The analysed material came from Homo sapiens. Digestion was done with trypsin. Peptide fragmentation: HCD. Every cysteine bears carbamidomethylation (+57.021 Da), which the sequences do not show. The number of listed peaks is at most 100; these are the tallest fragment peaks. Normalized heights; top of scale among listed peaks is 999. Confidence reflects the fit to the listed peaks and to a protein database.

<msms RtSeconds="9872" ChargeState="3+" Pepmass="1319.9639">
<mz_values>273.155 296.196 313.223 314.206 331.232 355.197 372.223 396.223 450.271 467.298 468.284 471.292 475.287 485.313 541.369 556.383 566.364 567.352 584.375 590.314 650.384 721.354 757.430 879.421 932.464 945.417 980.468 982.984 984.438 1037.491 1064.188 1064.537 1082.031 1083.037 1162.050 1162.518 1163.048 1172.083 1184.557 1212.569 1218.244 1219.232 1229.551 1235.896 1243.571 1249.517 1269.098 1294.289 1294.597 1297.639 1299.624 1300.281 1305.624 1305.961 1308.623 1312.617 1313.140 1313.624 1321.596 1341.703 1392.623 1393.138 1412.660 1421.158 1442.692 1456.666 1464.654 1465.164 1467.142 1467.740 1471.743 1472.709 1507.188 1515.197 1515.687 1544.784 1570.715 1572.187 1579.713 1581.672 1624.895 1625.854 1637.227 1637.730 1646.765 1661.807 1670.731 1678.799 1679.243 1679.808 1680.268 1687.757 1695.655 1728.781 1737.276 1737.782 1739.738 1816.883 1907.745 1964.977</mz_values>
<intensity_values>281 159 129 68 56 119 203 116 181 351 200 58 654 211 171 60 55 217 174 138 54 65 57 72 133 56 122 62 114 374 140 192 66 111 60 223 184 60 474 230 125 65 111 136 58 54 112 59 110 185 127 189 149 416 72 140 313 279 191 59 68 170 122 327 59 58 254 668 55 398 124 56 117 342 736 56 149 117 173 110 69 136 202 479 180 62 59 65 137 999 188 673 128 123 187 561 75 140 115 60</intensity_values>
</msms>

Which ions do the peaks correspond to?
475.287 is y(4), 590.314 is y(5), 721.354 is y(6), 879.421 is y(8), 980.468 is y(9), 1037.491 is y(10), 1184.557 is y(11), 1297.639 is y(12), 1467.740 is y(14), 1679.808 is y(16), 1816.883 is y(17), 1082.031 is y(20) 2+, 1162.050 is y(21) 2+, 1212.569 is y(22) 2+, 1269.098 is y(23) 2+, 1312.617 is y(24) 2+, 1392.623 is y(25) 2+, 1421.158 is y(26) 2+, 1464.654 is y(27) 2+, 1515.197 is y(28) 2+, 1579.713 is y(29) 2+, 1637.227 is y(30) 2+, 1687.757 is y(31) 2+, 1737.276 is y(32) 2+, 314.206 is b(3), 485.313 is b(4), 584.375 is b(5), 1661.807 is y(16)-H2O, 1412.660 is y(26)-NH3 2+, 1570.715 is y(29)-H2O 2+, 1679.243 is y(31)-NH3 2+, 1728.781 is y(32)-NH3 2+, 296.196 is b(3)-H2O, 467.298 is b(4)-H2O, 468.284 is b(4)-NH3, 566.364 is b(5)-H2O, 567.352 is b(5)-NH3, 556.383 is a(5), 273.155 is int(TK(carb)), 372.223 is int(TK(carb)V), 1465.164 is y(27) 2+ iso1, 1515.687 is y(28) 2+ iso1, 1637.730 is y(30) 2+ iso1, 1737.782 is y(32) 2+ iso1

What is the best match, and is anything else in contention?
1) VLTK(carb)VTDETSGCSLTCAQFHPDGLIFGTGTMDSQIK, 85%
2) (carb)-VLTKVTDETSGCSLTCAQFHPDGLIFGTGTMDSQIK, 10%

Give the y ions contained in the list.
y4, y5, y6, y8, y9, y10, y11, y12, y14, y16, y17, y20, y21, y22, y23, y24, y25, y26, y27, y28, y29, y30, y31 and y32.

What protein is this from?
Pre-mRNA-processing factor 19 (PRPF19, Q9UMS4), residues 340 to 375.

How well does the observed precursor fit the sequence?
+2.6 ppm, based on a calculated m/z of 1319.9604.